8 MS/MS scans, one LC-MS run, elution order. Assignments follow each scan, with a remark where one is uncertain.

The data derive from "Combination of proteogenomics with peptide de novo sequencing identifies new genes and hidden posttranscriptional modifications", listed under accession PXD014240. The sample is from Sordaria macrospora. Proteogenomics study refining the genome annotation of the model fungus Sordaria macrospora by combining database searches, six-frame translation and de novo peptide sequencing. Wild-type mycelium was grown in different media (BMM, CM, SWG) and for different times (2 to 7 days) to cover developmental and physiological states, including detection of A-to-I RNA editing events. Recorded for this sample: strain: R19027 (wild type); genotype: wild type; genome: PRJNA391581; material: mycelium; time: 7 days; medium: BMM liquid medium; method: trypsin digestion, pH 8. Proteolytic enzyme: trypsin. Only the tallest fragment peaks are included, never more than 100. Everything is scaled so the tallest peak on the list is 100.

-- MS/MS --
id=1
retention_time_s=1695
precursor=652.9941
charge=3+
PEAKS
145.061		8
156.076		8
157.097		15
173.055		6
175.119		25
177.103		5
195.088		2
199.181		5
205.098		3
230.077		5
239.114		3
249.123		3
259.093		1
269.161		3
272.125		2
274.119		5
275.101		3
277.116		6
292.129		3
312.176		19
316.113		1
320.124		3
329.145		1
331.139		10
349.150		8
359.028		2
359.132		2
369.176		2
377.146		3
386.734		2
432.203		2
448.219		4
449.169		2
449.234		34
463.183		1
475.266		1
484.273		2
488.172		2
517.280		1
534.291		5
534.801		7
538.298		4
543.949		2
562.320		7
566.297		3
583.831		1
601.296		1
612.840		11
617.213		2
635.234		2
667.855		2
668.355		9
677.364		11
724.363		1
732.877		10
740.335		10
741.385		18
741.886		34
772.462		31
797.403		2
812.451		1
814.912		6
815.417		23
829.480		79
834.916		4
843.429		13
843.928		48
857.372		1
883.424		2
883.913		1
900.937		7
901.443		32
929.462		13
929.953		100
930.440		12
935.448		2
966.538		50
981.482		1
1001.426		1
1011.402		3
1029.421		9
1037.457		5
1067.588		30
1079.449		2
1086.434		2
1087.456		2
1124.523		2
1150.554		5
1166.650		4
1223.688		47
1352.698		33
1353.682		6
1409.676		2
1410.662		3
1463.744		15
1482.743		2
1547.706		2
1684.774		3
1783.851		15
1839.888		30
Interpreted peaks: 145.061 -> int(GN(+0.98)-CO), 157.097 -> b2, 173.055 -> int(GN(+0.98)), 175.119 -> y1, 177.103 -> int(GF-CO), 195.088 -> int(HG), 205.098 -> int(GF), 230.077 -> int(GN(+0.98)G), 239.114 -> int(TH), 249.123 -> int(FE-CO), 259.093 -> int(EE), 272.125 -> b3, 277.116 -> int(FE), 312.176 -> y2, 316.113 -> int(EEG), 320.124 -> int(N(+0.98)GF), 329.145 -> b4, 377.146 -> int(GN(+0.98)GF), 386.734 -> y6^2, 432.203 -> y3-NH3, 449.169 -> int(N(+0.98)GFE), 449.234 -> y3, 463.183 -> int(GFEE), 475.266 -> y8-NH3^2, 534.291 -> y9^2, 562.320 -> y4, 583.831 -> y10^2, 667.855 -> y12-H2O^2, 668.355 -> y12-NH3^2, 732.877 -> y13-NH3^2, 741.385 -> y13^2, 772.462 -> y6, 812.451 -> y7-NH3, 814.912 -> y14^2, 829.480 -> y7, 834.916 -> y15-NH3^2, 843.429 -> y15^2, 883.424 -> b17-NH3^2, 900.937 -> y16^2, 929.462 -> y17^2, 966.538 -> y8, 1067.588 -> y9, 1166.650 -> y10, 1223.688 -> y11, 1352.698 -> y12, 1463.744 -> y13-H2O, 1783.851 -> y16-NH3, 1839.888 -> y17-H2O
Best candidate: VGN(+0.98)GFEEGVTHGPLIHHR
Assignment confidence: 99%

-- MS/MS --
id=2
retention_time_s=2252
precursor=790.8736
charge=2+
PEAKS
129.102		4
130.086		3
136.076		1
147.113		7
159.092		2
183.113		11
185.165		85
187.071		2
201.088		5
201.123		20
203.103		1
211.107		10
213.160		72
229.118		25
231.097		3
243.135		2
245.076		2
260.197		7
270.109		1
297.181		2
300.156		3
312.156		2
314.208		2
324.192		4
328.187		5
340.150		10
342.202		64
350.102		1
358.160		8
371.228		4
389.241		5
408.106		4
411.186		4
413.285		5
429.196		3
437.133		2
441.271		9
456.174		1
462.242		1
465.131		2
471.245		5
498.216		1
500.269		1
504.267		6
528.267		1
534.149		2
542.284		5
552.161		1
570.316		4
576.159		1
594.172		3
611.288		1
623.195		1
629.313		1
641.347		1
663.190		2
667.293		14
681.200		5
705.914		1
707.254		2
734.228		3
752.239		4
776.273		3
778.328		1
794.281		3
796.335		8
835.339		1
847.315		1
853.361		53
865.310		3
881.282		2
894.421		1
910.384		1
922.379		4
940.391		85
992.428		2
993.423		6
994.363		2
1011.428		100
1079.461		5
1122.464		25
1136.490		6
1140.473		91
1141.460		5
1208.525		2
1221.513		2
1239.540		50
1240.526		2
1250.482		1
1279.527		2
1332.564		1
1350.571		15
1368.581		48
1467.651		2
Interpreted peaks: 129.102 -> y1-H2O, 130.086 -> y1-NH3, 147.113 -> y1, 185.165 -> a2, 187.071 -> int(GE), 201.088 -> int(EA), 201.123 -> int(VE-CO), 211.107 -> int(VE-H2O), 213.160 -> b2, 229.118 -> int(VE), 243.135 -> int(EL), 245.076 -> int(DE), 260.197 -> y2, 300.156 -> int(VEA), 314.208 -> a3, 324.192 -> b3-H2O, 328.187 -> int(VEV), 340.150 -> int(EVE-H2O), 342.202 -> b3, 350.102 -> int(GEM(+31.99)), 358.160 -> int(EVE), 371.228 -> y3-H2O, 389.241 -> y3, 408.106 -> int(EM(+31.99)D), 429.196 -> int(EVEA), 437.133 -> int(SGEM(+31.99)), 441.271 -> b4, 465.131 -> int(GEM(+31.99)D), 504.267 -> y4, 570.316 -> b5, 641.347 -> b6, 667.293 -> y5, 778.328 -> y6-H2O, 796.335 -> y6, 853.361 -> y7, 922.379 -> y8-H2O, 940.391 -> y8, 993.423 -> y9-H2O, 1011.428 -> y9, 1122.464 -> y10-H2O, 1140.473 -> y10, 1239.540 -> y11, 1350.571 -> y12-H2O, 1368.581 -> y12, 1467.651 -> y13
Best candidate: LVEVEASGEM(+31.99)DELK
Assignment confidence: 90%

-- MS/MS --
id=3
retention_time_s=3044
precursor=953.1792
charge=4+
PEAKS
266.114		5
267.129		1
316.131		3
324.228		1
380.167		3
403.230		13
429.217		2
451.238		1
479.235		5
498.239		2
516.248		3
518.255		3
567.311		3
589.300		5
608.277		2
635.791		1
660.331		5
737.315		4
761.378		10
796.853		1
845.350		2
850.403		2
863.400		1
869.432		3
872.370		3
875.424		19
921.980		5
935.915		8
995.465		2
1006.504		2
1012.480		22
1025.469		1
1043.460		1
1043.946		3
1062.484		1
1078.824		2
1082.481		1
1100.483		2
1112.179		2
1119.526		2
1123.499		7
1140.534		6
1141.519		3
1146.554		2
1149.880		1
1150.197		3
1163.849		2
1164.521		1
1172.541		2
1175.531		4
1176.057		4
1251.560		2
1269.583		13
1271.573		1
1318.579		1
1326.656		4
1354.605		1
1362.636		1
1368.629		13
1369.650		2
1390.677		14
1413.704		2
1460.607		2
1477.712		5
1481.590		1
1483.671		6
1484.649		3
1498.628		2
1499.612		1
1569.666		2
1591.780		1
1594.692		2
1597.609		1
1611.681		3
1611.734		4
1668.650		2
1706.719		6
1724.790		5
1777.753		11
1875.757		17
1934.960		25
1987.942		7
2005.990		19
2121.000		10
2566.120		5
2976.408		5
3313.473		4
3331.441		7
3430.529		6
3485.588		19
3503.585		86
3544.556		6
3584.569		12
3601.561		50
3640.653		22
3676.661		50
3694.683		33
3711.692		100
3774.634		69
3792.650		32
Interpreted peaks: 324.228 -> int(PLL), 380.167 -> b4, 403.230 -> y3, 429.217 -> y8-H2O^2, 451.238 -> a5, 479.235 -> b5, 498.239 -> y9-NH3^2, 518.255 -> y4, 567.311 -> int(PLLQD), 589.300 -> y5, 608.277 -> b6, 660.331 -> y6, 737.315 -> b7, 761.378 -> y7, 845.350 -> b15^2, 850.403 -> b8, 875.424 -> y8, 995.465 -> y9-NH3, 1006.504 -> b9, 1012.480 -> y9, 1043.460 -> b19^2, 1123.499 -> y10-NH3, 1140.534 -> y10, 1146.554 -> b11-H3PO4, 1172.541 -> b22-H3PO4^2, 1175.531 -> y21^2, 1251.560 -> y11-H2O, 1269.583 -> y11, 1362.636 -> b13-H3PO4, 1368.629 -> y12, 1460.607 -> b13, 1483.671 -> y13, 1594.692 -> y14-NH3, 1611.734 -> y14, 1706.719 -> b16-H3PO4, 1724.790 -> y15, 1777.753 -> b17-H3PO4, 1875.757 -> b17, 1934.960 -> y17, 1987.942 -> b19-H3PO4, 2005.990 -> y18, 2121.000 -> y19, 2566.120 -> y23, 3313.473 -> y29-H2O, 3331.441 -> y29, 3430.529 -> y30, 3503.585 -> y32-H3PO4, 3544.556 -> y31, 3584.569 -> y32-NH3, 3601.561 -> y32, 3640.653 -> y33-H3PO4
Best candidate: AHGNVEEIRAS(+79.97)TDNDDAPLLQDVEQHNTAADVER
Assignment confidence: 80%
Close rivals: AHGNVEEIRAST(+79.97)DNDDAPLLQDVEQHNTAADVER (15%)

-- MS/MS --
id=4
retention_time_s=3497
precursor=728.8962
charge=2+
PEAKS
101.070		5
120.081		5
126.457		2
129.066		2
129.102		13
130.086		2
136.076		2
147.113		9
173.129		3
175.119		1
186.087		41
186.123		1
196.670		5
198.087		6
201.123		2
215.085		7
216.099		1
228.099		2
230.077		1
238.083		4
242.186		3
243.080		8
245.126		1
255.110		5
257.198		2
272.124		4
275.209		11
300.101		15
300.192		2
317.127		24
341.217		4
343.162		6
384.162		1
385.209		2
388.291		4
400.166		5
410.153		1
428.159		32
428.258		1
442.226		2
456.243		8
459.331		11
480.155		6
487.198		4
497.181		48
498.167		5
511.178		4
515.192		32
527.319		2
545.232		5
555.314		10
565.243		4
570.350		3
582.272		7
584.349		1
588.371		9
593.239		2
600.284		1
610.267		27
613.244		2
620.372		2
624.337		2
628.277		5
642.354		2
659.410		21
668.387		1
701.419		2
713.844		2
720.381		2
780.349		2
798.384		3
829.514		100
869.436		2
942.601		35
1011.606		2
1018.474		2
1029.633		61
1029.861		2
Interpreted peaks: 101.070 -> imm(Q), 129.102 -> y1-H2O, 130.086 -> y1-NH3, 147.113 -> y1, 173.129 -> int(SI-CO), 186.087 -> int(GQ), 198.087 -> int(QS-H2O), 201.123 -> int(SI), 215.085 -> a2, 216.099 -> int(QS), 242.186 -> int(LK), 243.080 -> b2, 257.198 -> y2-H2O, 272.124 -> int(AAE), 275.209 -> y2, 300.101 -> b3, 300.192 -> int(SIV), 343.162 -> int(AAEA), 385.209 -> int(AEAL), 388.291 -> y3, 400.166 -> a4, 410.153 -> b4-H2O, 428.159 -> b4, 459.331 -> y4, 487.198 -> a5, 497.181 -> b5-H2O, 498.167 -> b5-NH3, 515.192 -> b5, 588.371 -> y5, 600.284 -> a6, 610.267 -> b6-H2O, 628.277 -> b6, 659.410 -> y6, 720.381 -> parent-NH3^2, 798.384 -> b8, 829.514 -> y8, 942.601 -> y9, 1029.633 -> y10
Best candidate: C(+39.99)VGQSIVAAEALKK
Assignment confidence: 75%

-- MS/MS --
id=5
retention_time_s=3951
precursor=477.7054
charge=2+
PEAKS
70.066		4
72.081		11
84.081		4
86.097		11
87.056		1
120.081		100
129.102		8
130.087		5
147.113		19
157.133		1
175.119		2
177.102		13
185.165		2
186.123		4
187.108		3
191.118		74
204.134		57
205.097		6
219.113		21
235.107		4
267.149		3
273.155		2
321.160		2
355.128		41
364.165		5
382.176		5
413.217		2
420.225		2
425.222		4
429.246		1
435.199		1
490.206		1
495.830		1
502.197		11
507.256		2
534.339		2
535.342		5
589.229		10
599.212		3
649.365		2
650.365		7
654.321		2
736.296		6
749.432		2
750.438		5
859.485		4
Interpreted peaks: 84.081 -> imm(K-NH3), 120.081 -> imm(F), 129.102 -> y1-H2O, 130.087 -> y1-NH3, 147.113 -> y1, 186.123 -> y2-H2O, 187.108 -> y2-NH3, 191.118 -> a2, 204.134 -> y2, 219.113 -> b2, 235.107 -> int(FS), 355.128 -> y3, 364.165 -> int(FFS-H2O), 382.176 -> int(FFS), 435.199 -> b4-H2O, 502.197 -> y4, 589.229 -> y5, 736.296 -> y6
Best candidate: AFFSFC(+47.98)GK
Assignment confidence: 90%

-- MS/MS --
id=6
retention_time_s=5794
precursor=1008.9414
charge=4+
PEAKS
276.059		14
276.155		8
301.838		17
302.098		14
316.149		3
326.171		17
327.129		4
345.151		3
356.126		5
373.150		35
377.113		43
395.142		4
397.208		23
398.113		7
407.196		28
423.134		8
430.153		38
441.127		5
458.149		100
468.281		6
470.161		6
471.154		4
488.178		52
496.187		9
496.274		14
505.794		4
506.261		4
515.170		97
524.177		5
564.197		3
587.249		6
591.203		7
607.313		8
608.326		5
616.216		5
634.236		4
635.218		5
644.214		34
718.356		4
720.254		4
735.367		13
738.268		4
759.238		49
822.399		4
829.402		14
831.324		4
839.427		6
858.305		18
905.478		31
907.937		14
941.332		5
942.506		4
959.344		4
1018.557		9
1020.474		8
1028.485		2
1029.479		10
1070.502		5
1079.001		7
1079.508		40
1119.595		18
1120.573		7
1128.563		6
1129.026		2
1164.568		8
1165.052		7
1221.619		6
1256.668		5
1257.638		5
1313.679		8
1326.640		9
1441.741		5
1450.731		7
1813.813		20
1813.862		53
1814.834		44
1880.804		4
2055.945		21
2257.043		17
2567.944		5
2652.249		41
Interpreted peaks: 276.155 -> y2, 302.098 -> int(GED), 316.149 -> int(DVT), 326.171 -> int(PDL), 373.150 -> int(WGE), 377.113 -> int(TC(+57.02)D), 397.208 -> int(PDLA), 407.196 -> y3, 423.134 -> int(C(+57.02)DF), 430.153 -> a3, 441.127 -> b3-NH3, 458.149 -> b3, 488.178 -> int(WGED), 496.274 -> int(PDLAV), 506.261 -> y4, 515.170 -> b4, 524.177 -> int(TC(+57.02)DF), 607.313 -> y5, 616.216 -> a5, 644.214 -> b5, 718.356 -> y6-NH3, 735.367 -> y6, 759.238 -> b6, 858.305 -> b7, 905.478 -> y8, 941.332 -> b8-H2O, 959.344 -> b8, 1018.557 -> y9, 1028.485 -> y19^2, 1070.502 -> y20-NH3^2, 1079.001 -> y20^2, 1119.595 -> y10, 1256.668 -> y11, 1313.679 -> y12, 1326.640 -> y25^2, 1441.741 -> y14, 1813.813 -> b33^2, 1813.862 -> y17, 2055.945 -> y19, 2652.249 -> y25
Best candidate: C(+57.02)Q(-17.03)WGEDVTC(+57.02)DFPDLAVTNQPDC(+57.02)GAGHTLGIQTVMEK
Assignment confidence: 75%

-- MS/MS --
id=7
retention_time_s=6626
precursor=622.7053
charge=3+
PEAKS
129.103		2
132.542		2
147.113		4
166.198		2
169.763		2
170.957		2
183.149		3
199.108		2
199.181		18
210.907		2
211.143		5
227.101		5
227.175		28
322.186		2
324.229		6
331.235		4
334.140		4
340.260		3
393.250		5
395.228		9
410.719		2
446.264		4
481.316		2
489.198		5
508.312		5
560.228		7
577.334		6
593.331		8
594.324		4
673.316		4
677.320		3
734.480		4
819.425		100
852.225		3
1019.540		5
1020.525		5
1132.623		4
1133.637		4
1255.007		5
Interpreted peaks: 129.103 -> y1-H2O, 147.113 -> y1, 183.149 -> int(LP-CO), 199.108 -> int(PE-CO), 199.181 -> a2, 211.143 -> int(LP), 227.101 -> int(PE), 227.175 -> b2, 324.229 -> int(LLP), 331.235 -> y3, 334.140 -> int(FN(+0.98)A), 340.260 -> b3, 395.228 -> int(LPSP), 446.264 -> y4, 489.198 -> int(PEFN(+0.98)), 508.312 -> int(PSPIL), 593.331 -> y5, 673.316 -> int(PEFN(+0.98)AL), 734.480 -> b7, 819.425 -> y7, 1019.540 -> y9, 1132.623 -> y10
Best candidate: LLLPSPILSIPEFN(+0.98)ALK
Assignment confidence: 99%

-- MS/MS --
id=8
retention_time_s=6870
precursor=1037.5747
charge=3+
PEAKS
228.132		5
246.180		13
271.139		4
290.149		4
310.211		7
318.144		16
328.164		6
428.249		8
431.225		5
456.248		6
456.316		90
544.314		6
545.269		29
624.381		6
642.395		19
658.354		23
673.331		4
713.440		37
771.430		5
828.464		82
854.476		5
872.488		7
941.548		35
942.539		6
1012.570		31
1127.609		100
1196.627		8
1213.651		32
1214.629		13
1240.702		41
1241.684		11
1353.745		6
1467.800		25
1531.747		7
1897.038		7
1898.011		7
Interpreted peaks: 228.132 -> int(IN), 246.180 -> y2, 271.139 -> int(VNG), 310.211 -> int(PLV), 318.144 -> int(PGY), 428.249 -> b4, 431.225 -> int(PGYI), 456.316 -> y4, 544.314 -> int(PFTVV), 545.269 -> int(PGYIN), 642.395 -> y5, 658.354 -> int(PFTVVN), 713.440 -> y6, 828.464 -> y7, 854.476 -> b8-H2O, 872.488 -> b8, 941.548 -> y8, 1012.570 -> y9, 1127.609 -> y10, 1196.627 -> b12-NH3, 1213.651 -> b12, 1240.702 -> y11, 1467.800 -> y13, 1898.011 -> y17
Best candidate: EGKLPFTVVNGAPGYINLLDALN(+0.98)AWPLVK
Assignment confidence: 90%